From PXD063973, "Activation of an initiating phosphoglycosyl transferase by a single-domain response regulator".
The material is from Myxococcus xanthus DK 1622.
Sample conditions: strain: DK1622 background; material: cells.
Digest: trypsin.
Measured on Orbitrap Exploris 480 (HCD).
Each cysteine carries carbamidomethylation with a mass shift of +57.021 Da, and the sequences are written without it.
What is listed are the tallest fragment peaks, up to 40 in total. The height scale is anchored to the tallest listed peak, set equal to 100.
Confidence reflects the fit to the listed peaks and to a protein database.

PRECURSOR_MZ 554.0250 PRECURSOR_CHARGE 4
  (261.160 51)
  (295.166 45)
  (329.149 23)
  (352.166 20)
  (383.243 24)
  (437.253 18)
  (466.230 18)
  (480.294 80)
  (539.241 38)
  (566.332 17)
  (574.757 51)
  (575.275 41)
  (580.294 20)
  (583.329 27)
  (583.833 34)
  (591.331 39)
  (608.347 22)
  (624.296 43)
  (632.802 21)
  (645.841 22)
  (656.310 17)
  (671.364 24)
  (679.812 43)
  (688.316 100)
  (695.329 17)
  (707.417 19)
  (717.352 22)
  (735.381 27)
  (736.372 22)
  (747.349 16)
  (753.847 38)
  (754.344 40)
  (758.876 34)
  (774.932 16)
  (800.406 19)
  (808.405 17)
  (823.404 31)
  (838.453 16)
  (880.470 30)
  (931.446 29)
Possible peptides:
  QLGMPAVNLDAVQMVQPHVK with a calcium ion in place of two protons (+37.947 Da) (unlocalised) (prob. 40%)
Observed mass: 2212.071 Da
Ion assignments:
mz,ion
480.294,y4
591.331,y5-NH3
758.876,y13²⁺
383.243,y3
608.347,y5
580.294,b6-H2O
707.417,y6
808.405,y14²⁺
838.453,y7